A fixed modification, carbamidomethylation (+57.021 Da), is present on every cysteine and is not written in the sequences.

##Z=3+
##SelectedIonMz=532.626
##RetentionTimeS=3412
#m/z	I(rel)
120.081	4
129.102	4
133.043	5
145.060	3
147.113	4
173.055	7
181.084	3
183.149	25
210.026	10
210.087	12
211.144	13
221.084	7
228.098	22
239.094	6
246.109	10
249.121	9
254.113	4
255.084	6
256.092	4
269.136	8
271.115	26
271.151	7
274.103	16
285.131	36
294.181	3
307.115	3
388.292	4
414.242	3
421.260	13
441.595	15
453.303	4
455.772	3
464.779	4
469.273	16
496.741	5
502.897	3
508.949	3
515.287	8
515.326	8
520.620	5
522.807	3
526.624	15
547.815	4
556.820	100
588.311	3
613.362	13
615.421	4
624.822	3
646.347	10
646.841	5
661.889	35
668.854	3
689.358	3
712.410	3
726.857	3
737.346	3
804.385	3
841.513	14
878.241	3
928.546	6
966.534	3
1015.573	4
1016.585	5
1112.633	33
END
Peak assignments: y1 = 147.113, y3 = 388.292, y5 = 615.421, y7 = 841.513, y7 2+ = 421.260, y8 = 928.546, y8 2+ = 464.779, y9 = 1015.573, y10 = 1112.633, y10 2+ = 556.820, y11 2+ = 613.362, y12 2+ = 661.889, y12 3+ = 441.595, y13 2+ = 712.410, b2 = 173.055, b3 = 274.103, y1-H2O = 129.102, y8-H2O 2+ = 455.772, y10-H2O 2+ = 547.815, b3-H2O = 256.092, b8-H2O = 737.346, a2 = 145.060, a3 = 246.109, parent-H2O 3+ = 526.624, PL-CO internal = 183.149, PL internal = 211.144
Match: DGTPLPSSPENILKK, probability 0.99
Molecular formula: C70H118N18O24; Bond coverage: 10 of 14; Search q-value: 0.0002; Organism: Dehalococcoides mccartyi

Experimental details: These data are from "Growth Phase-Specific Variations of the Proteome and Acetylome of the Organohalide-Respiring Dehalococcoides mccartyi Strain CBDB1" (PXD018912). Material from Dehalococcoides mccartyi CBDB1 was analysed. The sample: strain: CBDB1; material: cells; medium: carbonate-buffered synthetic medium with acetate, hydrogen and 1,2,3-trichlorobenzene. Digestion protease: trypsin.